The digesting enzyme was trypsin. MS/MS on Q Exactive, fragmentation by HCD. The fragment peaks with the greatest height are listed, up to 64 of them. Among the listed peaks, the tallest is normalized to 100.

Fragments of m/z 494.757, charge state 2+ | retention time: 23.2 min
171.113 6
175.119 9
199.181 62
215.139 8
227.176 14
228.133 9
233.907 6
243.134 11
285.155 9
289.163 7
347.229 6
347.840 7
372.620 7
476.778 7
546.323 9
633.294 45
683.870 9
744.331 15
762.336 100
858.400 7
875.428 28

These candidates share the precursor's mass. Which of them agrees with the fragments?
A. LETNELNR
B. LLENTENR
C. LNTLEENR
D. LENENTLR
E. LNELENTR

B, LLENTENR.

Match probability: 0.99
Fragment ions: {"y6": 762.336, "a2": 199.181, "y5": 633.294, "y7": 875.428, "y6-18": 744.331, "b2": 227.176, "internal LE": 243.134, "y1": 175.119, "internal LE-28": 215.139, "y7-17": 858.400, "y2": 289.163}